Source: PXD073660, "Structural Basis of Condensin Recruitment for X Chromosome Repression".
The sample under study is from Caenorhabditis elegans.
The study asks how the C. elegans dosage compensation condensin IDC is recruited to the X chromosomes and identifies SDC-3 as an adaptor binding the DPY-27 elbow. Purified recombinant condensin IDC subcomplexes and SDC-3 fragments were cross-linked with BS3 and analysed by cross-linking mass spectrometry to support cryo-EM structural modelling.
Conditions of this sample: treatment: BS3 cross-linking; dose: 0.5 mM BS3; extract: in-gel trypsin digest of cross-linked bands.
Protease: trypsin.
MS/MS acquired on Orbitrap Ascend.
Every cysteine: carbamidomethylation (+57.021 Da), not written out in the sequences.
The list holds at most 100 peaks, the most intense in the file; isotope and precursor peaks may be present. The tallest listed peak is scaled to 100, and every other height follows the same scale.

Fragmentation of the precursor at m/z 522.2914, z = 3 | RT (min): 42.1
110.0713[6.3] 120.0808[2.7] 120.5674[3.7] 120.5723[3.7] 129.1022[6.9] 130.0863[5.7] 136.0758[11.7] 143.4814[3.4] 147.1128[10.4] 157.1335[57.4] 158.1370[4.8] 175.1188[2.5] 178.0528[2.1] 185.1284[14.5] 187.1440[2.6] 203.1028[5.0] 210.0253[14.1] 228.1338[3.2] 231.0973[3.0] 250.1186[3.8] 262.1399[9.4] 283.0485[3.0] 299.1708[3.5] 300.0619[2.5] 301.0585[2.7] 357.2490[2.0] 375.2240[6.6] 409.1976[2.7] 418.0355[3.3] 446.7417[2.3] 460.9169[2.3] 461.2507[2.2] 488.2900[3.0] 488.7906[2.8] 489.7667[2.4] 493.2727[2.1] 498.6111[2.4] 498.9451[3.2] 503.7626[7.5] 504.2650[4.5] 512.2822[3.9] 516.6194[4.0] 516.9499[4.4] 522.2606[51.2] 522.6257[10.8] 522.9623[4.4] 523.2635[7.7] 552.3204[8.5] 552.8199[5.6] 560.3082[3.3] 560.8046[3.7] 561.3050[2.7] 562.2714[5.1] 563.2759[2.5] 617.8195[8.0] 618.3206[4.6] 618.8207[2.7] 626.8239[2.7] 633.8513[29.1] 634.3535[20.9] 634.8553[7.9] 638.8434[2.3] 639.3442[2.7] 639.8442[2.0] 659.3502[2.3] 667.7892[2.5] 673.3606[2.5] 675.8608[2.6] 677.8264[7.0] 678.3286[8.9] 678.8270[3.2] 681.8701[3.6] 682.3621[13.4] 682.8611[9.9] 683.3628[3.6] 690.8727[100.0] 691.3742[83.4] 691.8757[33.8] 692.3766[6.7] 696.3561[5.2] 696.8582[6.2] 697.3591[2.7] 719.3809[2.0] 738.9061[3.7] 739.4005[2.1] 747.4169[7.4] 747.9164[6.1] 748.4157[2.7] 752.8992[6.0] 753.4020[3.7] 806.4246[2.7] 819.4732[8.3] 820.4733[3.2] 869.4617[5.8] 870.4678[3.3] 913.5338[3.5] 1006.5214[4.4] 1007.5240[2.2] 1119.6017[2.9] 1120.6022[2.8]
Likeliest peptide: ALNYQRPPLHIDK - 0.99
Chemical formula: C71H113N21O19
Calculated mass: 1563.8522 Da
Precursor error: +0.1 ppm
Intensity explained: 66%
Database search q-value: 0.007
Protein match: Mitotic chromosome and X-chromosome-associated protein mix-1 (mix-1, Q09591)
Organism: Caenorhabditis elegans
Neutral mass: 1563.852 Da
Termini: one end was not made by the enzyme
Order not fixed by the main ion series: P7-L9
Matched peaks: 110.0713 is imm. H, 129.1022 is y1-18, 130.0863 is y1-17, 136.0758 is imm. Y, 147.1128 is y1, 157.1335 is a2, 158.1370 is a2 isotope, 185.1284 is b2, 228.1338 is int. LN, 262.1399 is y2, 299.1708 is b3, 375.2240 is y3, 460.9169 is y11(3+), 461.2507 is y11(3+) isotope, 488.2900 is y8(2+), 488.7906 is y8(2+) isotope, 498.6111 is y12(3+), 498.9451 is y12(3+) isotope, 512.2822 is y4, 516.6194 is parent-17(3+), 516.9499 is parent-17(3+) isotope, 552.3204 is y9(2+), 552.8199 is y9(2+) isotope, 562.2714 is int. NYQR, 563.2759 is int. NYQR isotope, 633.8513 is y10(2+), 634.3535 is y10(2+) isotope, 634.8553 is y10(2+) 2nd isotope, 681.8701 is y11-18(2+), 682.3621 is y11-17(2+), 682.8611 is y11-17(2+) isotope, 683.3628 is y11-17(2+) 2nd isotope, 690.8727 is y11(2+), 691.3742 is y11(2+) isotope, 691.8757 is y11(2+) 2nd isotope, 692.3766 is y11(2+) 3rd isotope, 738.9061 is y12-17(2+), 747.4169 is y12(2+), 747.9164 is y12(2+) isotope, 748.4157 is y12(2+) 2nd isotope, 819.4732 is y7, 820.4733 is y7 isotope